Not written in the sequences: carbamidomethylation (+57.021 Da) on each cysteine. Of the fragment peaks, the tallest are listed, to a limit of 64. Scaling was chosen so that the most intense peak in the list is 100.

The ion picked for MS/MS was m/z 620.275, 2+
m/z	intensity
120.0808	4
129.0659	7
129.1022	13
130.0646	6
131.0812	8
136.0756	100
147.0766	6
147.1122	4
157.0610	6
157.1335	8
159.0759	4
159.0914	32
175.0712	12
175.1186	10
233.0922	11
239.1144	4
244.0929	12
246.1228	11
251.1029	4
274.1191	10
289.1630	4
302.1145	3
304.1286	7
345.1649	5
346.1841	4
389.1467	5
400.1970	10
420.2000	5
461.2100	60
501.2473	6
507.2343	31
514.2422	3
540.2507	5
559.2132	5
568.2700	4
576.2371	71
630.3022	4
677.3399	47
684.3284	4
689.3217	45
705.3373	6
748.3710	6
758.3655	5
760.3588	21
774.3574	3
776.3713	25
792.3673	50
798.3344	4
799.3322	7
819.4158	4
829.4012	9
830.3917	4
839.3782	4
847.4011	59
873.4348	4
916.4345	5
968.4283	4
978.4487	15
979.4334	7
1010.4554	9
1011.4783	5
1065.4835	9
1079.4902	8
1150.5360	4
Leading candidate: SSSWDGISMNR
Probability correct: 99%
Molecular formula: C50H78N16O19S
Monoisotopic mass: 1238.5350 Da
Bonds covered: 8 of 10
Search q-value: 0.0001
Protein match: Matrix metallopeptidase 30 (mmp30, A0A8C4EDA1)
Order not fixed by the main ion series: G6-I7
Assigned peaks:
175.1186 y1
289.1630 y2
420.2000 y3
507.2343 y4
677.3399 y6
792.3673 y7
978.4487 y8
1065.4835 y9
175.0712 b2
774.3574 y7-H2O
157.0610 b2-H2O
244.0929 b3-H2O
147.0766 a2
389.1467 internal-SWD
159.0914 Imm-W

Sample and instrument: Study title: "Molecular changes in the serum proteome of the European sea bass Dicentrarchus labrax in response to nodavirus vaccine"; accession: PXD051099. The sample was sourced from Dicentrarchus labrax. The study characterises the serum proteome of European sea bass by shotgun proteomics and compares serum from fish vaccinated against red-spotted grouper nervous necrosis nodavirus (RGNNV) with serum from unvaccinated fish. Conditions of this sample: material: blood serum. The protease here was trypsin. The experiment used Orbitrap Exploris 480 as its mass spectrometer.